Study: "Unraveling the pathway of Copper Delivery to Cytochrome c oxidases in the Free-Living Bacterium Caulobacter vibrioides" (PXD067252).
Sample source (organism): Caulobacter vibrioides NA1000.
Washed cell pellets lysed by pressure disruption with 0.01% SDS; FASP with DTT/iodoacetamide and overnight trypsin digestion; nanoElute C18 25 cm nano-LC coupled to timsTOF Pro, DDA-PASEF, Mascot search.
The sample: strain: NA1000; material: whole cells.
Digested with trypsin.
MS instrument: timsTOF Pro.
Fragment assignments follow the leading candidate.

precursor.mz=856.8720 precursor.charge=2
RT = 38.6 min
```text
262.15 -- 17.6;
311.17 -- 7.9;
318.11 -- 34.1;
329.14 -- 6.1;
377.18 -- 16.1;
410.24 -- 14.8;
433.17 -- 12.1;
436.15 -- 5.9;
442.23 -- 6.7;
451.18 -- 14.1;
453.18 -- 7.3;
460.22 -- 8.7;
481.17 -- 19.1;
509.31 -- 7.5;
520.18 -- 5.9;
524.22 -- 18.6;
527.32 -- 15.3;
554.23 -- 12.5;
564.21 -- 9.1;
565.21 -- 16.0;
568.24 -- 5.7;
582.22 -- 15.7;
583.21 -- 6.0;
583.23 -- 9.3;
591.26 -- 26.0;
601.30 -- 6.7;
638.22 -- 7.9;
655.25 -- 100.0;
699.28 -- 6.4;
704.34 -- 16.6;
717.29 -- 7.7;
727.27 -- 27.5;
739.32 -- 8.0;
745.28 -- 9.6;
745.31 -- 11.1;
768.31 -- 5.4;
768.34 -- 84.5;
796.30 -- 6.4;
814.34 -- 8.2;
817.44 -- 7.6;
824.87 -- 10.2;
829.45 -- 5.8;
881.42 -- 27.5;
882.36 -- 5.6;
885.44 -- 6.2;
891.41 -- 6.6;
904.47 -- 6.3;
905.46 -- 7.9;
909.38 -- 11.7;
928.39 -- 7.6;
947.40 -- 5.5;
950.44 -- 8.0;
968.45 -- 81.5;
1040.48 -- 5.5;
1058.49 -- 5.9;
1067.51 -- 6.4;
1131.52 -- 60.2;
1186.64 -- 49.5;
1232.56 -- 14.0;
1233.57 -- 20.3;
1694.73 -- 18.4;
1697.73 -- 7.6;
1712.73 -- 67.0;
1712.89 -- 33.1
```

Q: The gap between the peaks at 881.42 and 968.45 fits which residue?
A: Observed difference: 87.03. Matching residue: serine (S). Residue mass: 87.03.

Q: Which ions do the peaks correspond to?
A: 262.15 y2, 318.11 b3, 377.18 y3, 451.18 internal GEYT, 453.18 a4, 460.22 y4-CH4SO, 481.17 b4, 524.22 y4, 554.23 a5, 564.21 b5-H2O, 582.22 b5, 591.26 y5-CH4SO, 638.22 y5-NH3, 655.25 y5, 704.34 y6-CH4SO, 717.29 a6, 727.27 b6-H2O, 745.28 b6, 768.34 y6, 824.87 prec-CH4SO^2+, 881.42 y7, 950.44 y8-H2O, 968.45 y8, 1040.48 b9-H2O, 1058.49 b9, 1067.51 y9-CH4SO, 1131.52 y9, 1232.56 y10, 1233.57 y10 iso1, 1712.73 prec

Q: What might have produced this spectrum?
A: MGEYTYSLLMM[Oxidation]DSR - 0.95

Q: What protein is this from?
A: Uncharacterized protein (CCNA_01480, A0A0H3C815), residues 104 to 117.

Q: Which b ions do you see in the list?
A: b3, b4, b5, b6 and b9.